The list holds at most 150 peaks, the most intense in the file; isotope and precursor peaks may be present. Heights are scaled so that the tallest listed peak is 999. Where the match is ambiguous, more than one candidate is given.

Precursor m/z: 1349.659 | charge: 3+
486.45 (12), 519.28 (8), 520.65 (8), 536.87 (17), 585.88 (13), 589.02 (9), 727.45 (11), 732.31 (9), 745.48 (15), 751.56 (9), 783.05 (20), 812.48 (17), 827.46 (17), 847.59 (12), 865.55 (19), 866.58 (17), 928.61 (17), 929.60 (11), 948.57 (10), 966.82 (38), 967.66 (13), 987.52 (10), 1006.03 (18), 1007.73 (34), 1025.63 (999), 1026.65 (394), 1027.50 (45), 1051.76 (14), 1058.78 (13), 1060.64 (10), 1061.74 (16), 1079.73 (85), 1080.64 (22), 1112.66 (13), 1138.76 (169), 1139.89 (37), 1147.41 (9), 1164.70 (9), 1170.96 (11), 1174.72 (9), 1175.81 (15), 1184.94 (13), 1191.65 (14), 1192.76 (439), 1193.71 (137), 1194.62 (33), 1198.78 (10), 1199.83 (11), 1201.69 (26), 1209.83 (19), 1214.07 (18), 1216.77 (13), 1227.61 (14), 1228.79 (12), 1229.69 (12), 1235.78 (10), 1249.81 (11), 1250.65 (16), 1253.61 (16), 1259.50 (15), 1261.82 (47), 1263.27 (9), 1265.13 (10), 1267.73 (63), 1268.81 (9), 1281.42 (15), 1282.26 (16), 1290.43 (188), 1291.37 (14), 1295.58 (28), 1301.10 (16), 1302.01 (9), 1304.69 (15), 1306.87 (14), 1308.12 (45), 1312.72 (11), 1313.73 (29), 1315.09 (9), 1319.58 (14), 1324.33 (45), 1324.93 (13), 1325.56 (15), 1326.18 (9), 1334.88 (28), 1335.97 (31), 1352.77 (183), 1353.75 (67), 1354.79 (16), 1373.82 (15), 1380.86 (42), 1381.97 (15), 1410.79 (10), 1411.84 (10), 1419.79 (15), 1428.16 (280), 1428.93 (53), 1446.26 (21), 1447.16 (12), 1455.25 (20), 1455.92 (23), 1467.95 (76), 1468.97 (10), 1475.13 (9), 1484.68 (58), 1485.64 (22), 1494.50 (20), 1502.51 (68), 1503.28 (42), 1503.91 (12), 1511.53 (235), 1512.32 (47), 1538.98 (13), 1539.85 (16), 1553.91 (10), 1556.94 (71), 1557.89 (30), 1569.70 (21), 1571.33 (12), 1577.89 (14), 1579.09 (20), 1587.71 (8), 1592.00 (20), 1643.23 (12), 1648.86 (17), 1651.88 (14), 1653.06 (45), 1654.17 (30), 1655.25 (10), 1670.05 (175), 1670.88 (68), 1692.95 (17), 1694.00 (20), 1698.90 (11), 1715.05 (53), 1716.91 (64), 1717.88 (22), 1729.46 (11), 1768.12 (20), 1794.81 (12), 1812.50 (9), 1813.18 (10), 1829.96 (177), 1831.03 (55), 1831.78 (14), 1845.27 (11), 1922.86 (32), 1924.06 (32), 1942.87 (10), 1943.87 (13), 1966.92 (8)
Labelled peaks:
y10 1025.63
y11 +L 1138.76
y12 +E 1267.73
y13 +L 1380.86
y14 +S 1467.95
y25(2+) 1428.16
y26(2+) +L 1484.68
b7 1079.73
b8 +L 1192.76
b9 +C[+57.0215] 1352.77
b14 1922.86
b22(2+) 1455.25
b23(2+) +L 1511.53
y10-18 1007.73
b22-18(2+) 1446.26
b19(2+) or y23-18(2+) 1290.43
y10 M+1 1026.65
b7 M+1 1080.64
y11 M+1 1139.89
b8 M+1 1193.71
y12 M+1 1268.81
b9 M+1 1353.75
y13 M+1 1381.97
y14 M+1 1468.97
Candidate sequences:
  [+229.1629]-EQTYNTLLC[+57.0215]PQDTELQDN[+0.9840]WSLELPPNVVEGSAR - 65%
  [+229.1629]-EQTYNTLLC[+57.0215]PQDTELQ[+0.9840]DNWSLELPPNVVEGSAR - 15%
  [+229.1629]-EQTYNTLLC[+57.0215]PQ[+0.9840]DTELQDNWSLELPPNVVEGSAR - 10%
  [+229.1629]-EQTYNTLLC[+57.0215]PQDTELQDNWSLELPPNVVEGSAR at M+1 - 5%
Protein match: Pregnancy zone protein (Pzp, Q61838); Taxon: Mus musculus; Precursor neutral mass: 4045.955 Da

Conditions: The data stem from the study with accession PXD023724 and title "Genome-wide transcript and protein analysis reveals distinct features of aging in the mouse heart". In terms of species, the sample is from Mus musculus. Experimental condition: strain: Diversity Outbred; material: heart; mixed in run: 10 mice of ages 6, 12 and 18 months, both sexes. Proteins were digested with trypsin. The fragmentation method was CID, and the measurements were made on Orbitrap Fusion. Expect fragment mass errors of up to 0.5 m/z.